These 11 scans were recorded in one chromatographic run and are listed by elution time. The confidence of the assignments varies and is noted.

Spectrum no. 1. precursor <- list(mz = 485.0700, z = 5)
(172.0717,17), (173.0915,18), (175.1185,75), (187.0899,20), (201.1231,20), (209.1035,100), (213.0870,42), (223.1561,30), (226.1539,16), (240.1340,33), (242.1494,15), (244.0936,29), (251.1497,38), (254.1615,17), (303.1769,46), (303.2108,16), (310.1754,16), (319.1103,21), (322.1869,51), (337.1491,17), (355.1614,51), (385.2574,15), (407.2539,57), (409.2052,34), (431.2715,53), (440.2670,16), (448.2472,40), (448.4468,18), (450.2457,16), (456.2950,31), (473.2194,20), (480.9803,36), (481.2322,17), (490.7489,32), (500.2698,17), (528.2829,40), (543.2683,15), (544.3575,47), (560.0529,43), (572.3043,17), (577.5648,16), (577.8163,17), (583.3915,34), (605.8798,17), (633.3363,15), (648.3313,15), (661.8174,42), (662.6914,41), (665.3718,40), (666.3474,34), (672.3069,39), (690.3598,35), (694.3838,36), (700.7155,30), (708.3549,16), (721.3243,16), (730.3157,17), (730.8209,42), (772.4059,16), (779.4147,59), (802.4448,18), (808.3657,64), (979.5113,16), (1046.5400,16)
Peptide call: IAHLAGVKDQLTKENEELKQR isolated at M+1
Posterior probability: 75%
Other contenders: IAHLAGVKDQ(+0.98)LTKENEELKQR - 10%
Annotation (first sequence): 175.1185: y1; 431.2715: y3; 322.1869: b3; 544.3575: y4; 303.1769: y2; 662.6914: y17^3; 694.3838: y11^2; 802.4448: y6

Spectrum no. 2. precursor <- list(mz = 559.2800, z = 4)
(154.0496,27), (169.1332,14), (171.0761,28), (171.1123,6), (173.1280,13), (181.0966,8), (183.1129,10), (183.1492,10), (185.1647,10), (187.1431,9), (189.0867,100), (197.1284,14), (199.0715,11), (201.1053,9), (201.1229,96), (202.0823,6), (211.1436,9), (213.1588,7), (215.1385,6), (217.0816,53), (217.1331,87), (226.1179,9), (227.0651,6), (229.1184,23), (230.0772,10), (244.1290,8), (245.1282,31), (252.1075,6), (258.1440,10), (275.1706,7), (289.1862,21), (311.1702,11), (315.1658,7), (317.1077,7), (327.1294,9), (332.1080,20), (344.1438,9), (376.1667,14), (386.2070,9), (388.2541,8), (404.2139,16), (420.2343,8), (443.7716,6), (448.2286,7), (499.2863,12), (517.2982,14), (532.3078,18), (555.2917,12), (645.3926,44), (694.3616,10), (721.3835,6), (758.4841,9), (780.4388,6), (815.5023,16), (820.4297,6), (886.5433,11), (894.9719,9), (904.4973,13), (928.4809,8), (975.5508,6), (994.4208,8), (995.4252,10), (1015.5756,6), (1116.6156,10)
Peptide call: SEDLDN(+0.98)SIDKTEAGIKELQK
Posterior probability: 85%
Other contenders: SEDLDNSIDKTEAGIKELQK isolated at M+1 - 10%
Annotation (first sequence): 189.0867: a2; 217.0816: b2; 645.3926: y5; 332.1080: b3; 815.5023: y7; 517.2982: y4; 499.2863: y4-H2O; 199.0715: b2-H2O; 886.5433: y8; 258.1440: y2-NH3; 1116.6156: y10; 758.4841: y6; 344.1438: int(DLD); 388.2541: y3; 275.1706: y2; 1015.5756: y9; 780.4388: y14^2; 443.7716: y8^2

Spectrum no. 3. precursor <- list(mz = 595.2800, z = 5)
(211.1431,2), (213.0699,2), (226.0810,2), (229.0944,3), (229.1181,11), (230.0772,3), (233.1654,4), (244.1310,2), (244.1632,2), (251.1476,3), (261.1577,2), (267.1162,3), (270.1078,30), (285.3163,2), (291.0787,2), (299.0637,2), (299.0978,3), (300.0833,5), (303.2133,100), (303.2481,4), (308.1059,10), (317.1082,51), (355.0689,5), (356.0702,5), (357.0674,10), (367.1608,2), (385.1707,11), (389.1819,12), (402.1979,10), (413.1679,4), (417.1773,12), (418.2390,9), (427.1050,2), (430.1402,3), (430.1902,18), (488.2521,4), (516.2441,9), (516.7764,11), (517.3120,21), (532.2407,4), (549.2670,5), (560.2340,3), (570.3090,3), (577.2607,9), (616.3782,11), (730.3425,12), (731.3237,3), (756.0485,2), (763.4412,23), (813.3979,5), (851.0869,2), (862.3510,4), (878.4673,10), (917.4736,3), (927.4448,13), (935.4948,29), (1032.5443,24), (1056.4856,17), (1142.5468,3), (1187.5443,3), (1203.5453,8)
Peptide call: SNDLFPVHHLDNN(+0.98)EFC(+57.02)PGDFVVDKR
Posterior probability: 40%
Other contenders: SNDLFPVHHLDN(+0.98)NEFC(+57.02)PGDFVVDKR - 40%; SNDLFPVHHLDNNEFC(+57.02)PGDFVVDKR isolated at M+1 - 10%
Annotation (first sequence): 303.2133: y2; 317.1082: b3; 270.1078: int(PGD); 935.4948: y8; 1032.5443: y9; 763.4412: y6; 517.3120: y4; 430.1902: b4; 417.1773: int(PGDF); 229.1181: int(DL); 616.3782: y5; 516.7764: y9^2; 402.1979: a4; 308.1059: int(FC(+57.02)); 878.4673: y7; 516.2441: int(PGDFV); 418.2390: y3; 577.2607: b5; 300.0833: b3-NH3; 549.2670: a5; 413.1679: b4-NH3; 233.1654: int(LF-CO); 917.4736: y8-H2O; 299.0978: b3-H2O; 230.0772: int(ND); 430.1402: int(C(+57.02)PGD); 560.2340: b5-NH3; 251.1476: int(HL); 244.1310: int(DK); 261.1577: int(LF)

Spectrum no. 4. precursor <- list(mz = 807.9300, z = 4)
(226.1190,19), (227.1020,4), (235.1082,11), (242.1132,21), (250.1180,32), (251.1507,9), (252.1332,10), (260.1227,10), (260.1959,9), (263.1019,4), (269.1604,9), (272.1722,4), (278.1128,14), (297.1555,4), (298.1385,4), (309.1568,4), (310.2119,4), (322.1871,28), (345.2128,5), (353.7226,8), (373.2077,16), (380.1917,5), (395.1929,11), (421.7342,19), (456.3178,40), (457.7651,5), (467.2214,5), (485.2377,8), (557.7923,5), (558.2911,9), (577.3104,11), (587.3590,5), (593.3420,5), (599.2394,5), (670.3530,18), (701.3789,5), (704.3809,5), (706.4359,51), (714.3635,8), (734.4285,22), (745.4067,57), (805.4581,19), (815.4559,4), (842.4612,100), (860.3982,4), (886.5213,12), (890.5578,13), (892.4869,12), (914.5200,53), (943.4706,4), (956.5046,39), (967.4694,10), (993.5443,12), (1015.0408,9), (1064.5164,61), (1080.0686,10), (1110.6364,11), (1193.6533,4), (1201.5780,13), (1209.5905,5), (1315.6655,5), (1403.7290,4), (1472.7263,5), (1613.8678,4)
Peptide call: ALHPREPLPPIQQHIWN(+0.98)MLNPPAEVTTK
Posterior probability: 60%
Other contenders: ALHPREPLPPIQQ(+0.98)HIWNMLNPPAEVTTK - 15%; ALHPREPLPPIQ(+0.98)QHIWNMLNPPAEVTTK - 10%
Annotation (first sequence): 842.4612: y8; 745.4067: y7; 914.5200: b8; 956.5046: y9; 322.1871: b3; 421.7342: y8^2; 373.2077: y7^2; 886.5213: a8; 395.1929: int(PPAE); 1015.0408: b17^2; 593.3420: int(PREPL); 380.1917: int(NPPA); 1315.6655: y12; 704.3809: b6; 457.7651: b8^2; 298.1385: int(PAE); 309.1568: int(NPP)

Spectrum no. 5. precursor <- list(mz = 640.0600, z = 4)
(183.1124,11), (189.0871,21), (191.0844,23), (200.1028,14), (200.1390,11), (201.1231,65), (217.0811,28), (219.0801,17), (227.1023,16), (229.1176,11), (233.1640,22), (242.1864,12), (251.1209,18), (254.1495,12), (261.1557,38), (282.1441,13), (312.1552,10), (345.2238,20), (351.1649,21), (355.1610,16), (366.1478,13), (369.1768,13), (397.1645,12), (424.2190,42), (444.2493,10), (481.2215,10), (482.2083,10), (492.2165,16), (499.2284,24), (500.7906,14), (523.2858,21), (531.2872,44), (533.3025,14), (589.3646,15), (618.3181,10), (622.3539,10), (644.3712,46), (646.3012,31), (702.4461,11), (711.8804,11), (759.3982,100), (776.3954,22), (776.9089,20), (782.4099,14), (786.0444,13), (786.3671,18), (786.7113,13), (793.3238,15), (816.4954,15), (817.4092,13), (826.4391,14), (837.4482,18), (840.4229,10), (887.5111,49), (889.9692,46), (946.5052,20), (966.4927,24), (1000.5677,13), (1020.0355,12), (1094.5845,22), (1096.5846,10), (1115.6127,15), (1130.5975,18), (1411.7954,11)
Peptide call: ISPEQ(+0.98)HWDFTAEDLKDLGEIGR
Posterior probability: 80%
Other contenders: ISPEQHWDFTAEDLKDLGEIGR isolated at M+1 - 10%
Annotation (first sequence): 759.3982: y7; 201.1231: b2; 644.3712: y6; 531.2872: y5; 345.2238: y3; 786.3671: y20^3; 1115.6127: y10; 782.4099: y14^2; 500.7906: y9^2; 1000.5677: y9; 183.1124: b2-H2O; 444.2493: y8^2

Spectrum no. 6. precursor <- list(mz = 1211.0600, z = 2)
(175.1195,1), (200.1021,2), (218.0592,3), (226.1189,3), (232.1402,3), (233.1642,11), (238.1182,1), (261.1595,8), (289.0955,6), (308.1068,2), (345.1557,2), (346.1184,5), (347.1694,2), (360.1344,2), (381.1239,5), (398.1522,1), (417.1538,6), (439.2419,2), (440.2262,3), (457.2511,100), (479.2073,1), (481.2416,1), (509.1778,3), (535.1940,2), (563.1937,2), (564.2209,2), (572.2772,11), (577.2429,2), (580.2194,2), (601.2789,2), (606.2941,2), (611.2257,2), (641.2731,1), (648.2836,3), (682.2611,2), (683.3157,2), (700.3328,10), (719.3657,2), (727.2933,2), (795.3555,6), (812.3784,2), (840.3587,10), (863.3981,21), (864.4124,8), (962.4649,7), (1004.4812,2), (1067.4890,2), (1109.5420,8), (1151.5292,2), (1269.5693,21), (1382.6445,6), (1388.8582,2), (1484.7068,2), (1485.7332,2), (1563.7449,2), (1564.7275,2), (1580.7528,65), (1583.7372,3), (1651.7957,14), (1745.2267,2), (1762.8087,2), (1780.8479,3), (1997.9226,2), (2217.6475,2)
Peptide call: FLYGC(+57.02)QAPTIC(+57.02)FVYQDPQGR isolated at M+1
Posterior probability: 85%
Other contenders: none found
Annotation: 457.2511: y4; 1580.7528: y13; 1269.5693: y10; 863.3981: y7; 1651.7957: y14; 233.1642: a2; 572.2772: y5; 840.3587: b7; 700.3328: y6; 1109.5420: y9; 261.1595: b2; 962.4649: y8; 289.0955: int(C(+57.02)Q); 417.1538: int(GC(+57.02)QA); 1382.6445: y11; 381.1239: int(YGC(+57.02)); 346.1184: int(GC(+57.02)Q); 226.1189: int(PQ); 440.2262: y4-NH3; 232.1402: y2; 509.1778: int(YGC(+57.02)Q); 218.0592: int(GC(+57.02)); 1762.8087: y15-NH3; 360.1344: int(C(+57.02)QA); 683.3157: y6-NH3; 439.2419: y4-H2O; 1563.7449: y13-NH3; 812.3784: a7; 200.1021: int(QA); 308.1068: int(C(+57.02)F); 481.2416: b4; 175.1195: y1; 641.2731: b5

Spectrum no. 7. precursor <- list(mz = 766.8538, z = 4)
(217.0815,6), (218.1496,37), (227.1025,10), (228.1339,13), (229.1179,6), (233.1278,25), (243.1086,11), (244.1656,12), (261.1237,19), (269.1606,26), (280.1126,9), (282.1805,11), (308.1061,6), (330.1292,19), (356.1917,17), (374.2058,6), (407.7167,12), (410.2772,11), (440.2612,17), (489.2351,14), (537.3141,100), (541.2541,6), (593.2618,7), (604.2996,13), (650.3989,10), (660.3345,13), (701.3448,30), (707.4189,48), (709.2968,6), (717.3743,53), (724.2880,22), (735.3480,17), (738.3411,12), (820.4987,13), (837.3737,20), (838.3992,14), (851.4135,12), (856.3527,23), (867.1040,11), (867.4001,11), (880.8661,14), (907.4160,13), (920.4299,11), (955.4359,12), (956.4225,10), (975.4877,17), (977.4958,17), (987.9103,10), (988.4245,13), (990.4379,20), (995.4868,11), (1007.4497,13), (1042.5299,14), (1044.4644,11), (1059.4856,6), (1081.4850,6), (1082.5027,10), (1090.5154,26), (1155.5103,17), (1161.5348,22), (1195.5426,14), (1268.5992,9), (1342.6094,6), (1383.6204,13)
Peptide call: C(+57.02)FKPALPYLDVDMMDIC(+57.02)KENGAYDAK
Posterior probability: 99%
Other contenders: none found
Annotation: 717.3743: b6; 218.1496: y2; 701.3448: b12-H2O^2; 1090.5154: b18-H2O^2; 330.1292: int(DVD); 1155.5103: y10; 977.4958: b8; 880.8661: y15^2; 489.2351: y9-H2O^2; 604.2996: b5; 1383.6204: y12; 407.7167: b7^2; 955.4359: b16^2; 738.3411: y7; 282.1805: int(PAL); 995.4868: y9; 243.1086: int(NGA); 1044.4644: y18^2; 410.2772: int(KPAL); 867.4001: y8; 987.9103: y17^2; 280.1126: a2; 1268.5992: y11; 374.2058: int(LPY); 308.1061: b2

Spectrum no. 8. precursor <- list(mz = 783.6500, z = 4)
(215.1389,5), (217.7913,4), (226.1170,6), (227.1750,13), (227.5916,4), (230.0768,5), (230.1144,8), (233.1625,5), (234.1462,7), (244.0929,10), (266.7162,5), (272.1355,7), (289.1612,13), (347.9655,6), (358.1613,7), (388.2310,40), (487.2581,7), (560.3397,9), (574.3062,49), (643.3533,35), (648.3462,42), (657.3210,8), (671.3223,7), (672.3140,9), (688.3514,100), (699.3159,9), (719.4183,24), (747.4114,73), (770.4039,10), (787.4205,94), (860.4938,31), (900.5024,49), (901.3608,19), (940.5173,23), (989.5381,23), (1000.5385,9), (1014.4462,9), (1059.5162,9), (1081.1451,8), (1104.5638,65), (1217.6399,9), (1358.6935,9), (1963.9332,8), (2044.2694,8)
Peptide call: RYTLNVLEDLGDGQKAN(+0.98)DDIIVNWVNR
Posterior probability: 55%
Other contenders: RYTLNVLEDLGDGQ(+0.98)KANDDIIVNWVNR - 35%; RYTLNVLEDLGDGQKANDDIIVNWVNR isolated at M+1 - 5%
Annotation (first sequence): 688.3514: y5; 787.4205: y6; 747.4114: b6; 1104.5638: b9; 900.5024: y7; 574.3062: y4; 648.3462: b5; 388.2310: y3; 860.4938: b7; 719.4183: a6; 989.5381: b8; 289.1612: y2; 227.1750: int(II); 770.4039: y6-NH3; 1217.6399: b10; 671.3223: y5-NH3; 358.1613: int(LED); 272.1355: y2-NH3; 215.1389: int(TL); 230.0768: int(GDG)

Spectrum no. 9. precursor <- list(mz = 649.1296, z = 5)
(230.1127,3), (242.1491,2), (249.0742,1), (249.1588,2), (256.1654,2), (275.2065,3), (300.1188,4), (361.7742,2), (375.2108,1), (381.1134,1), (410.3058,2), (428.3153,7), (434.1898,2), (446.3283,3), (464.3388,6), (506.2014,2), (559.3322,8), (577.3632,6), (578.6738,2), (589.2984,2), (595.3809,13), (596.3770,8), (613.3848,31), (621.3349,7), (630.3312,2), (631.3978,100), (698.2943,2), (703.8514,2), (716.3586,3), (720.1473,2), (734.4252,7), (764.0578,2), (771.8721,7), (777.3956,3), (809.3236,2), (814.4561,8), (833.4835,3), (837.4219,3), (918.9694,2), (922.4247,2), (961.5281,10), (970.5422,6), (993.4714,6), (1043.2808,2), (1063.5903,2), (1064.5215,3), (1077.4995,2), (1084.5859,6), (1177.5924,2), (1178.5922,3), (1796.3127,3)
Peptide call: LAAFRPSAFTDTQYLQDTMNHVLSC(+57.02)VKK
Posterior probability: 90%
Other contenders: none found
Annotation: 961.5281: b9; 814.4561: b8; 559.3322: b5; 771.8721: y13-NH3^2; 621.3349: y5; 734.4252: y6; 1084.5859: y9; 970.5422: y8; 275.2065: y2; 716.3586: y12^2; 833.4835: y7; 1178.5922: b11 iso1; 703.8514: b13^2; 1177.5924: b11; 256.1654: b3; 589.2984: b11^2; 375.2108: int(AFR)

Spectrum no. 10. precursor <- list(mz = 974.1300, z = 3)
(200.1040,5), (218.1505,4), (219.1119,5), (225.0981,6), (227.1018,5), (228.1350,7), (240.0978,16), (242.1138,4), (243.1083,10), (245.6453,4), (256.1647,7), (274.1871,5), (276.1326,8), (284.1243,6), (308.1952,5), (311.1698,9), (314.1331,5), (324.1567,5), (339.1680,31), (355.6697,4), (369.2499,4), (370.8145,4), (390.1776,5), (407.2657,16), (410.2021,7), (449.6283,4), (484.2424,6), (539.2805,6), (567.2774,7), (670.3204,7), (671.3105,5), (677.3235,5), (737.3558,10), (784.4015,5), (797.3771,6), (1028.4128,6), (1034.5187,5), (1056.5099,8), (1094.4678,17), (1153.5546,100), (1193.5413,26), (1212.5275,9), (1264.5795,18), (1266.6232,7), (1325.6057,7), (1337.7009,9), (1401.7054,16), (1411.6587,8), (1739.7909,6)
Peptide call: SVEERDSGSFVAFQN(+0.98)IPGSELMSSFAK
Posterior probability: 35%
Other contenders: SVEERDSGSFVAFQNIPGSELMSSFAK isolated at M+1 - 30%; SVEERDSGSFVAFQ(+0.98)NIPGSELMSSFAK - 25%
Annotation (first sequence): 1153.5546: y11; 1193.5413: b11; 1264.5795: b12; 1094.4678: b10; 1411.6587: b13; 1056.5099: y10; 276.1326: int(FQ); 670.3204: y6; 1266.6232: y12; 539.2805: y5; 484.2424: int(PGSEL); 219.1119: int(AF); 242.1138: int(PGS); 218.1505: y2

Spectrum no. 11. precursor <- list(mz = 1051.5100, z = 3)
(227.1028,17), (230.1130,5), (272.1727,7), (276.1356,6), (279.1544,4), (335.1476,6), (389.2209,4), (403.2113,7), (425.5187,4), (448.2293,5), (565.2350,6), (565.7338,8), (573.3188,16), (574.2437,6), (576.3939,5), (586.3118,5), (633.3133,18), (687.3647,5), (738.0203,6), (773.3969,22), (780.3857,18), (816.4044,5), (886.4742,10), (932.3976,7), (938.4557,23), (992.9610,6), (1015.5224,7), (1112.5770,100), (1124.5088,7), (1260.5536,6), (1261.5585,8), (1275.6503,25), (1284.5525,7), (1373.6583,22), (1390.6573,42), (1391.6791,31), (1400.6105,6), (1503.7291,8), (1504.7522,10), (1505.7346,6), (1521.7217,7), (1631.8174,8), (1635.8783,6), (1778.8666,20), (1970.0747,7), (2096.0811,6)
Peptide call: QRDSEMGQQSLLFQIDYPEIAEGIMPR isolated at M+1
Posterior probability: 90%
Other contenders: none found
Annotation: 1112.5770: y10; 1390.6573: y12; 1275.6503: y11; 773.3969: y7; 1373.6583: b12; 1778.8666: y15; 227.1028: int(PE); 573.3188: y5; 886.4742: y8; 1261.5585: b11 iso1; 1631.8174: y14; 1503.7291: y13; 565.7338: b10-NH3^2; 1124.5088: b19-H2O^2; 932.3976: b8; 272.1727: y2; 1015.5224: y9; 403.2113: y3; 1260.5536: b11; 276.1356: int(FQ); 565.2350: b10-H2O^2; 574.2437: b10^2; 816.4044: y14^2; 389.2209: int(LFQ)

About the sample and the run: Material from Homo sapiens was analysed. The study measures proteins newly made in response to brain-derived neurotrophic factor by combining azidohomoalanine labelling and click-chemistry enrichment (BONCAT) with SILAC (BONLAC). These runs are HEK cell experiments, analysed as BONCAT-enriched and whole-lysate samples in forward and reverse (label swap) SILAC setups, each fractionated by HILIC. Conditions of this sample: material: cultured cells; fraction: HILIC fraction 14. Proteolysis: trypsin. Peptides were fragmented with HCD.